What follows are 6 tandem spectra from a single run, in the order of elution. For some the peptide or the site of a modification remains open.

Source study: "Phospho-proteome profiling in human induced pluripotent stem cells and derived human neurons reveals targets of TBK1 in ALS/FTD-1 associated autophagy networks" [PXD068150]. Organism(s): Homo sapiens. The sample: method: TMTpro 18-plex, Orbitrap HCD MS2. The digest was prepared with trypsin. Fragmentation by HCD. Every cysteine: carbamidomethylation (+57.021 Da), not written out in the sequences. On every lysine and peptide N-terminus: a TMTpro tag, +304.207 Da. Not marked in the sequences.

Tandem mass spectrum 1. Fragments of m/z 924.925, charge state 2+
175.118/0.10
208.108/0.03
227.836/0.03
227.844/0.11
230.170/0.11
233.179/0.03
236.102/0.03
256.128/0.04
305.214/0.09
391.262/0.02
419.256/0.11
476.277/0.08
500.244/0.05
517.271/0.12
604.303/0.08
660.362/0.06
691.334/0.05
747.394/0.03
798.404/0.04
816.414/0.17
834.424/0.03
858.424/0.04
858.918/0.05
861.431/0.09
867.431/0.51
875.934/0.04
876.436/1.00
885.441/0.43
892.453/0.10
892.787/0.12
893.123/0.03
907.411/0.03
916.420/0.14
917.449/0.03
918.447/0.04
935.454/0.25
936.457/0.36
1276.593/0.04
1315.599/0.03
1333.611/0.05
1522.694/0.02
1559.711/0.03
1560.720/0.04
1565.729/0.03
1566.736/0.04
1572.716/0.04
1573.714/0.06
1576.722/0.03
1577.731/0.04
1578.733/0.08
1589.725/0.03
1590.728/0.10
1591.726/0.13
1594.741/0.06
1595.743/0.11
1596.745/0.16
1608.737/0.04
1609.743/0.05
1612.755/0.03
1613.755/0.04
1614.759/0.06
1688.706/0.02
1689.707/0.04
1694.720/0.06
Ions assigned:
| m/z | ion |
|---|---|
| 175.118 | y1 +R |
| 517.271 | y5 |
| 604.303 | y6 +S |
| 691.334 | y7 +S |
| 935.454 | y9 +PF |
| 419.256 | b1 +N |
| 476.277 | b2 +G |
| 660.362 | b4 +PS |
| 747.394 | b5 +S |
| 500.244 | y5-NH3 |
| 917.449 | y9-H2O |
| 816.414 | b6-H3PO4 |
| 391.262 | a1 |
| 875.934 | p-H3PO4++ |
| 256.128 | internal SPA |
| 305.214 | cleaved tag |
Peptide: NGPSSS[+79.9663]PFSSPASSR
Assignment confidence: confident, 98%
Cleavages seen: 9 of 14

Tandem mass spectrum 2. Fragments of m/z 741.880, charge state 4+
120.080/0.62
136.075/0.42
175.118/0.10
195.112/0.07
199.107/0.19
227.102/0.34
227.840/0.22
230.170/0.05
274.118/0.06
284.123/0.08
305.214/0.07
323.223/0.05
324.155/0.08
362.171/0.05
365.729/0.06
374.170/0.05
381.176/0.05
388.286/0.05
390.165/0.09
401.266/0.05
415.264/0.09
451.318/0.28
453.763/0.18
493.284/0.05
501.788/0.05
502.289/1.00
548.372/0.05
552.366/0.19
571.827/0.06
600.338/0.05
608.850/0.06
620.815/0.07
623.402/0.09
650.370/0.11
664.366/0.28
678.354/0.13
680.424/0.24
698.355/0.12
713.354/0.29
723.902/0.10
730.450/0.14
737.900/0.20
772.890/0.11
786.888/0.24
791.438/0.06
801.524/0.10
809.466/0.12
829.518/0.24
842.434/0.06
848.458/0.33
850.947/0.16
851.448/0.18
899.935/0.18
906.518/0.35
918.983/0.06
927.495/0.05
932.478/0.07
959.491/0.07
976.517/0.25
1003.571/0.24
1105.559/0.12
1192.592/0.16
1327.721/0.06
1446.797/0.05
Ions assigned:
| m/z | ion |
|---|---|
| 451.318 | y1 +K |
| 552.366 | y2 +T |
| 623.402 | y3 +A |
| 680.424 | y4 +G |
| 809.466 | y5 +E |
| 906.518 | y6 +P |
| 453.763 | y6++ |
| 1003.571 | y7 +P |
| 502.289 | y7++ |
| 927.495 | b5 |
| 620.815 | b8++ +PSE |
| 713.354 | b10++ +GQ |
| 786.888 | b11++ +F |
| 899.935 | b13++ +PE |
| 493.284 | y7-H2O++ |
| 730.450 | b4-H3PO4 |
| 365.729 | b4-H3PO4++ |
| 829.518 | b5-H3PO4 |
| 415.264 | b5-H3PO4++ |
| 571.827 | b8-H3PO4++ |
| 600.338 | b9-H3PO4++ |
| 1327.721 | b10-H3PO4 |
| 664.366 | b10-H3PO4++ |
| 737.900 | b11-H3PO4++ |
| 850.947 | b13-H3PO4++ |
| 932.478 | b14-H3PO4++ |
| 195.112 | internal PP |
| 199.107 | internal PE-CO |
| 227.102 | internal PE |
| 284.123 | internal PEG |
| 324.155 | internal PPE |
| 374.170 | internal FPE |
| 381.176 | internal PPEG |
| 390.165 | internal PEY |
| 120.080 | immonium F |
| 136.075 | immonium Y |
| 305.214 | cleaved tag |
| 851.448 | b13-H3PO4++ iso1 |
Peptide: RTVS[+79.9663]VPSEGQFPEYPPEGATK
Assignment confidence: likely, 80%
Alternatives: RT[+79.9663]VSVPSEGQFPEYPPEGATK, unlikely, 15%
Too few site-determining ions to place the modification firmly.
Taxon: Homo sapiens

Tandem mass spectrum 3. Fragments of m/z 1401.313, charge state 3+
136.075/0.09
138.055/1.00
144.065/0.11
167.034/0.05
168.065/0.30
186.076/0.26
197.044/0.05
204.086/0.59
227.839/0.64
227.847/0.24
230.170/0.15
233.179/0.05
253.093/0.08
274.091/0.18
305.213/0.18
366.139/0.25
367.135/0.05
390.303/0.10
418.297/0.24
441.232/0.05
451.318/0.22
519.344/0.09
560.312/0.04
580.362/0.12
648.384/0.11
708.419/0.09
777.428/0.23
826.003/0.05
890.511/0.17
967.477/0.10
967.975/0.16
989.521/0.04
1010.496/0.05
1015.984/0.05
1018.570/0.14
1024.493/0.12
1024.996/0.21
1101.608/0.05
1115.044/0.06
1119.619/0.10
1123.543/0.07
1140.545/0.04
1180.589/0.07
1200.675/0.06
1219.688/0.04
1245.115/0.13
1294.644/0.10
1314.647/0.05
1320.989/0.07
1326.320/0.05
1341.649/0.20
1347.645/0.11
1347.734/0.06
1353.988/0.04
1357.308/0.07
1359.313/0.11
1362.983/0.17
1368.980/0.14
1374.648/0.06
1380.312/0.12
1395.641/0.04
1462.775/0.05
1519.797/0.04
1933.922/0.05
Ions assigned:
| m/z | ion |
|---|---|
| 451.318 | y1 +K |
| 580.362 | y2 +E |
| 708.419 | y3 +Q |
| 418.297 | b1 +L |
| 519.344 | b2 +T |
| 648.384 | b3 +E |
| 777.428 | b4 +E |
| 890.511 | b5 +L |
| 1018.570 | b6 +Q |
| 1119.619 | b7 +T |
| 1347.734 | b9 +VE |
| 1933.922 | b14 |
| 967.477 | b14++ |
| 1024.493 | b15++ +N |
| 1123.543 | b17++ +PT |
| 1140.545 | y7-H3PO4 |
| 1101.608 | b7-H2O |
| 1200.675 | b8-H2O |
| 1015.984 | b15-NH3++ |
| 390.303 | a1 |
| 1395.641 | p-NH3+++ |
| 367.135 | internal HDN |
| 441.232 | internal PTLE |
| 136.075 | immonium Y |
| 305.213 | cleaved tag |
| 967.975 | b14++ iso1 |
| 1024.996 | b15++ iso1 |
Peptide: LTEELQTVENGYHDNPTLEVM[+15.9949]ETSS[+79.9663]EM[+15.9949]QEK
Assignment confidence: possible, 50%
Alternatives: LTEELQTVENGYHDNPTLEVM[+15.9949]ETS[+79.9663]SEM[+15.9949]QEK, possible, 45%; LTEELQTVENGYHDNPTLEVM[+15.9949]ET[+79.9663]SSEM[+15.9949]QEK, unlikely, 5%
Too few site-determining ions to place the modification firmly.
Taxon: Homo sapiens

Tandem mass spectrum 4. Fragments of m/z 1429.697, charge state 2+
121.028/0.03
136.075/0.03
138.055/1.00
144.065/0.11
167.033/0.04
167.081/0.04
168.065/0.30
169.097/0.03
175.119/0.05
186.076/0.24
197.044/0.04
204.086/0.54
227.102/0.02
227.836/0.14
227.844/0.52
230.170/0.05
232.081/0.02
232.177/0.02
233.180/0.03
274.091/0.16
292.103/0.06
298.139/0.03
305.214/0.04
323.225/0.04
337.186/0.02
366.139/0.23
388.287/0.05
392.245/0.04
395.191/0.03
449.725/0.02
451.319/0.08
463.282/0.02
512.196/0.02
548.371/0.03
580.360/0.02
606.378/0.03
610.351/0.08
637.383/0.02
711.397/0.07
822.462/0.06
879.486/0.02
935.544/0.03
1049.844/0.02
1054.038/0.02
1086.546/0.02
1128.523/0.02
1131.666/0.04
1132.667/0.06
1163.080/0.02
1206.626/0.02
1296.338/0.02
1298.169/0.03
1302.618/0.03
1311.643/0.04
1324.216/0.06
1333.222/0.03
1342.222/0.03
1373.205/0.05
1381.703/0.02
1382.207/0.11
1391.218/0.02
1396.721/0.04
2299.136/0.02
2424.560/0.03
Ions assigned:
| m/z | ion |
|---|---|
| 451.319 | y1 +K |
| 580.360 | y2 +E |
| 637.383 | y3 +G |
| 822.462 | y5 +GQ |
| 935.544 | y6 +L |
| 1131.666 | y8 +PV |
| 392.245 | b1 +S |
| 463.282 | b2 +A |
| 610.351 | b3 +F |
| 711.397 | b4 +T |
| 879.486 | b6 +PA |
| 305.214 | cleaved tag |
Peptide: SAFTPATATGSS[+79.9663]PS[+79.9663]PVLGQGEK
Assignment confidence: unlikely, 30%
Alternatives: SAFTPAT[+79.9663]ATGSSPS[+79.9663]PVLGQGEK, unlikely, 15%; SAFTPAT[+79.9663]ATGSS[+79.9663]PSPVLGQGEK, unlikely, 10%; SAFTPATATGS[+79.9663]SPS[+79.9663]PVLGQGEK, unlikely, 10%; something else, unlikely, 35%
Too few site-determining ions to place the modification firmly.

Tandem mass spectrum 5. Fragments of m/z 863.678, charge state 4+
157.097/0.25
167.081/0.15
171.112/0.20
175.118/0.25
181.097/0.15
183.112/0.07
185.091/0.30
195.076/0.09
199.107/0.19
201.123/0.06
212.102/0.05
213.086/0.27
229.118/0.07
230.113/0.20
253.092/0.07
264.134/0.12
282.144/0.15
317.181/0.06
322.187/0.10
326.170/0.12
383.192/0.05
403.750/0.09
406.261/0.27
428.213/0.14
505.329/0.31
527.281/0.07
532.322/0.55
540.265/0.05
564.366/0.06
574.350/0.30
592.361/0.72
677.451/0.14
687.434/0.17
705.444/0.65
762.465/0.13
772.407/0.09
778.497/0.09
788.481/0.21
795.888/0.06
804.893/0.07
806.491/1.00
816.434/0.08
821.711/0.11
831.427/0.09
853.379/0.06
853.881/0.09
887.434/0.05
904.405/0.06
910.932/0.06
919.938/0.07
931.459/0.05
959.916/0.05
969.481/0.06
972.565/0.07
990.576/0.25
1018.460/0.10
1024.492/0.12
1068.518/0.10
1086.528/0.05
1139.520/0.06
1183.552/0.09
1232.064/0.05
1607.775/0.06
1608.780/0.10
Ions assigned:
| m/z | ion |
|---|---|
| 175.118 | y1 +R |
| 322.187 | y2 +F |
| 532.322 | y4 +PL |
| 853.379 | y14++ |
| 406.261 | b1 +T |
| 505.329 | b2 +V |
| 592.361 | b3 +S |
| 705.444 | b4 +L |
| 806.491 | b5 +T |
| 990.576 | b7 +PS |
| 816.434 | y7-H3PO4 |
| 931.459 | y8-H3PO4 |
| 1068.518 | y9-H3PO4 |
| 1183.552 | y10-H3PO4 |
| 1607.775 | y14-H3PO4 |
| 959.916 | y16-NH3++ |
| 574.350 | b3-H2O |
| 687.434 | b4-H2O |
| 788.481 | b5-H2O |
| 972.565 | b7-H2O |
| 564.366 | a3 |
| 677.451 | a4 |
| 778.497 | a5 |
| 157.097 | internal PS-CO |
| 167.081 | internal PS-H2O |
| 171.112 | internal TP-CO |
| 181.097 | internal TP-H2O |
| 183.112 | internal SL-H2O |
| 185.091 | internal PS |
| 199.107 | internal TP |
| 201.123 | internal SL |
| 212.102 | internal TQ-H2O |
| 213.086 | internal PD |
| 229.118 | internal VE |
| 230.113 | internal TQ |
| 253.092 | internal DH |
| 264.134 | internal PSP-H2O |
| 282.144 | internal PSP |
| 326.170 | internal PDL |
| 383.192 | internal TPSP |
| 428.213 | internal PTTQ |
| 527.281 | internal PTTQV |
| 540.265 | internal PDLVD |
| 853.881 | y14++ iso1 |
| 1608.780 | y14-H3PO4 iso1 |
Peptide: TVSLTPSPTTQVETPDLVDHDNTS[+79.9663]PLFR
Assignment confidence: probable, 85%
Alternatives: TVSLTPSPTTQVETPDLVDHDNT[+79.9663]SPLFR, unlikely, 15%
Too few site-determining ions to place the modification firmly.
Cleavages seen: 10 of 27
Taxon: Homo sapiens

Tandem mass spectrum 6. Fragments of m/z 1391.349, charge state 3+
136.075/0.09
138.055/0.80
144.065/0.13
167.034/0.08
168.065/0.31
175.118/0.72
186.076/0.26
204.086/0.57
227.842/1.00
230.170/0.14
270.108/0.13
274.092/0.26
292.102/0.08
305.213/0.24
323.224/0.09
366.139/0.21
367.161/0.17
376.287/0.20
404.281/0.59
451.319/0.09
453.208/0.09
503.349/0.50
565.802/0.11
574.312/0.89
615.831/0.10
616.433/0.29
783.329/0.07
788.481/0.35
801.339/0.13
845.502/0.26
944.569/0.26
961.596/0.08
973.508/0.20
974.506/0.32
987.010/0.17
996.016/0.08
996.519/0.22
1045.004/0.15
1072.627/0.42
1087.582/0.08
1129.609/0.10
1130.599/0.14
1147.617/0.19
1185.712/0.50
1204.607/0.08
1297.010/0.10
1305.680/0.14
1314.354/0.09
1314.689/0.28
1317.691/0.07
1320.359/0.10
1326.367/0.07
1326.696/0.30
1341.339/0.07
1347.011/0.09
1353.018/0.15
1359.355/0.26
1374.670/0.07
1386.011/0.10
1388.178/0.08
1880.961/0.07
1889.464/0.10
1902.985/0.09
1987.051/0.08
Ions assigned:
| m/z | ion |
|---|---|
| 175.118 | y1 +R |
| 453.208 | y3 +YD |
| 1147.617 | y10 |
| 574.312 | y10++ |
| 1045.004 | y19++ |
| 404.281 | b1 +V |
| 503.349 | b2 +V |
| 616.433 | b3 +L |
| 788.481 | b5 +GD |
| 845.502 | b6 +G |
| 944.569 | b7 +V |
| 1072.627 | b8 +Q |
| 1185.712 | b9 +L |
| 1129.609 | y10-H2O |
| 1130.599 | y10-NH3 |
| 565.802 | y10-NH3++ |
| 615.831 | y11-H3PO4++ |
| 996.016 | y19-H3PO4++ |
| 376.287 | a1 |
| 270.108 | internal PGD |
| 367.161 | internal PPGD |
| 136.075 | immonium Y |
| 305.213 | cleaved tag |
Peptide: VVLGDGVQLPPGDYSTT[+79.9663]PGGTLFSTT[+79.9663]PGGTRIIYDR
Assignment confidence: possible, 60%
Alternatives: VVLGDGVQLPPGDYS[+79.9663]TTPGGTLFSTT[+79.9663]PGGTRIIYDR, unlikely, 15%; VVLGDGVQLPPGDYST[+79.9663]TPGGTLFSTT[+79.9663]PGGTRIIYDR, unlikely, 5%; something else, unlikely, 20%
Too few site-determining ions to place the modification firmly.